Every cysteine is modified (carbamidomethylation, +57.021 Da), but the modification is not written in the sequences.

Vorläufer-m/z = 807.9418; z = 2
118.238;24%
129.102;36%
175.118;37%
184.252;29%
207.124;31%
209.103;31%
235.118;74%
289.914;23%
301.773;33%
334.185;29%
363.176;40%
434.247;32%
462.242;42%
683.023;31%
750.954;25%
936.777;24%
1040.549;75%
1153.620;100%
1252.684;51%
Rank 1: GAPHVIGQYYQLIR [strong]
Modified residues: none
Chemical formula: C75H115N21O19
Calculated mass: 1613.8678 Da
Mass error: +0.8 ppm
Backbone bonds with an ion: 4 of 13
From protein: Glutamate decarboxylase (ASPBRDRAFT_46120, A0A1L9UAY6)
Location: 336-349
Organism: Aspergillus brasiliensis
Measured neutral mass: 1613.869 Da
Ion assignments: y1 = 175.118; y8 = 1040.549; y9 = 1153.620; y10 = 1252.684; b4 = 363.176; b5 = 462.242; a5 = 434.247; int. PH-CO = 207.124; int. PH = 235.118; int. PHV = 334.185

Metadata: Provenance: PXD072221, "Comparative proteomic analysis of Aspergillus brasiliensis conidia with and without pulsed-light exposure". The sample derives from Aspergillus brasiliensis CBS 101740. Recorded for this sample: strain: CBS 101740; material: conidia; treatment: untreated control; dose: 0 J/cm2. Protease used: trypsin. Which instrument? Q Exactive HF.